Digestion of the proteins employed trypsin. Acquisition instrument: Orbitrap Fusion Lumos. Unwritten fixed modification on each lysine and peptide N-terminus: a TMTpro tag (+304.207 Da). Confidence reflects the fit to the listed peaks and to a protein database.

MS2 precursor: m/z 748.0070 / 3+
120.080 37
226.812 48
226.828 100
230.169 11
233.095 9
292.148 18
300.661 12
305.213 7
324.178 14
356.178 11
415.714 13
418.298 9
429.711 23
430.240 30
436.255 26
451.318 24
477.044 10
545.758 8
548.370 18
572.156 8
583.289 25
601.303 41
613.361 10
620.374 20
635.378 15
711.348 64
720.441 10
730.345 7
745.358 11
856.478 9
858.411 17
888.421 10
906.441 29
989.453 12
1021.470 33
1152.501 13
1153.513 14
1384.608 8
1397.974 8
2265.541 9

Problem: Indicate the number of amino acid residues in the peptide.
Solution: Peptide length = 17 residues.

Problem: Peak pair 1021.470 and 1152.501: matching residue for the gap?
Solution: gap=131.031; residue=methionine (M); residue mass=131.040

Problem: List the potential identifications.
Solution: MM(+15.99)QFMTMDGTFGNPASR
Estimated probability: 0.95

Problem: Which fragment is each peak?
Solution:
430.240 y4
601.303 y6
906.441 y9
1021.470 y10
1152.501 y11
1384.608 y13
436.255 b1
583.289 b2
711.348 b3
858.411 b4
989.453 b5
292.148 y6-H2O^2
888.421 y9-H2O
233.095 int MT
120.080 imm(F)
305.213 cleaved tag
1153.513 y11 iso1